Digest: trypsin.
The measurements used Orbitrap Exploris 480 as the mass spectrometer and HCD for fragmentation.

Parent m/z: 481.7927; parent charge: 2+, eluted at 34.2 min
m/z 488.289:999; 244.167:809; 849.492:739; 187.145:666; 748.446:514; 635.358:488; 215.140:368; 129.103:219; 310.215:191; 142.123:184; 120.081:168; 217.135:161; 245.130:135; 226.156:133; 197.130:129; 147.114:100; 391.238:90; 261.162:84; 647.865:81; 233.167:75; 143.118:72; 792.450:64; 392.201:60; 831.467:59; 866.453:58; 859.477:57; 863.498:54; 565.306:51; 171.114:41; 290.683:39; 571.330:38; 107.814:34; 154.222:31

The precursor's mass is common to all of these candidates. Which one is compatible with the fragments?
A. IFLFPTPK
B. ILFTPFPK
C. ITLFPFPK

ITLFPFPK, option C.

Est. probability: 99%
Peak labels: y1 = 147.114, y2 = 244.167, y3 = 391.238, y4 = 488.289, y5 = 635.358, y6 = 748.446, y7 = 849.492, b2 = 215.140, y1-H2O = 129.103, y2-H2O = 226.156, b2-H2O = 197.130, b3-H2O = 310.215, a2 = 187.145, FP-CO internal = 217.135, LF-CO internal = 233.167, FP internal = 245.130, LF internal = 261.162, FPF internal = 392.201, imm F = 120.081